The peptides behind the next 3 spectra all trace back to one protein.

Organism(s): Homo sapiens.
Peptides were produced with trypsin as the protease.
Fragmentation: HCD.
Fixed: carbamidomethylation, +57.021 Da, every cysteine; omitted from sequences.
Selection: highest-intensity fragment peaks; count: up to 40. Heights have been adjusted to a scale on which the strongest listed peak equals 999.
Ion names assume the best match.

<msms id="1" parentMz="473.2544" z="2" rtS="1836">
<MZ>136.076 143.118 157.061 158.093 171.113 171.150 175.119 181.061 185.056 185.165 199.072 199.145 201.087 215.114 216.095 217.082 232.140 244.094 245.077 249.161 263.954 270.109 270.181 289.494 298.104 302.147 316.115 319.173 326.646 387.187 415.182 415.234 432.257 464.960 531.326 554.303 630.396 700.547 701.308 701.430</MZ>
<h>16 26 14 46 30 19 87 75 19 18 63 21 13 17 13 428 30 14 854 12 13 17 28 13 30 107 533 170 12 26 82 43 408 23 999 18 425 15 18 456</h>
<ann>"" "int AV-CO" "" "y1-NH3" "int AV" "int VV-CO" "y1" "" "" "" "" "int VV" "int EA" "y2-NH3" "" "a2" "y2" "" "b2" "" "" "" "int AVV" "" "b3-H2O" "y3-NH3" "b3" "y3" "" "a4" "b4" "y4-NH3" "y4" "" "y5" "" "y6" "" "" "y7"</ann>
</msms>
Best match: N[Deamidated]EAVVISGR 0.99

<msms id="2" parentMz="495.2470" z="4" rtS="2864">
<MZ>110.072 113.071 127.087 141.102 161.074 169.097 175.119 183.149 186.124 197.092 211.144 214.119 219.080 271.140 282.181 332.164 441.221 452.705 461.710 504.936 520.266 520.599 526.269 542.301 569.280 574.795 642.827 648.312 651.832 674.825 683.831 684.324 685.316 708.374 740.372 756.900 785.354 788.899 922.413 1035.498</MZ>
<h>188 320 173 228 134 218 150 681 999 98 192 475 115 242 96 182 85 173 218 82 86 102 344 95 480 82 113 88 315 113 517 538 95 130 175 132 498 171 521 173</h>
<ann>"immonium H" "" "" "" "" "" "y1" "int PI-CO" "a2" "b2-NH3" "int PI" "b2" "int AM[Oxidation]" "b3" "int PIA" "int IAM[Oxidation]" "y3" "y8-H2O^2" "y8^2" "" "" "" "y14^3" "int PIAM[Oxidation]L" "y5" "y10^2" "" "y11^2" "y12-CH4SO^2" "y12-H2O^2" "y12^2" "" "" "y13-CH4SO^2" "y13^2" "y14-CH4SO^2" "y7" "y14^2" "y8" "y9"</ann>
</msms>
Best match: NVGMPIAM[Oxidation]LLHTDGAHER 0.99

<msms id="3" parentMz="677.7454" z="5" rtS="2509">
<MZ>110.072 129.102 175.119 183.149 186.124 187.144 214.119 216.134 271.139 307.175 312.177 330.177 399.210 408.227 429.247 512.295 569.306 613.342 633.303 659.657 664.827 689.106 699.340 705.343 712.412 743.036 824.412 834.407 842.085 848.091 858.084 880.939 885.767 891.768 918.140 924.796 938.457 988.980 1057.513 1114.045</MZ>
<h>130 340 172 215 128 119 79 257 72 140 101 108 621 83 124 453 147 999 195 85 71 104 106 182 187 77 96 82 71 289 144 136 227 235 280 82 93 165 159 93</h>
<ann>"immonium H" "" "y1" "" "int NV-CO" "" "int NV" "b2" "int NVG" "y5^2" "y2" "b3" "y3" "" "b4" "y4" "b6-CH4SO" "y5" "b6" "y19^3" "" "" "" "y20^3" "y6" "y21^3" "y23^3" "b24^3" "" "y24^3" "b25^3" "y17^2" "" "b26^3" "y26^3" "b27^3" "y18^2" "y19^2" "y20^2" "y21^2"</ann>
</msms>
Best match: SKNVGM[Oxidation]PIAMLLHTDGAHERPGGDATVTISHR 0.95; alternatively SKNVGMPIAM[Oxidation]LLHTDGAHERPGGDATVTISHR 0.05

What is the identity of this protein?
Bifunctional methylenetetrahydrofolate dehydrogenase/cyclohydrolase, mitochondrial (MTHFD2, P13995).

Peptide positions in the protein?
NEAVVISGR (35-43), SKNVGMPIAMLLHTDGAHERPGGDATVTISHR (202-233), NVGMPIAMLLHTDGAHER (204-221).

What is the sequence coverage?
Coverage: 41 of 350 residues, 12%.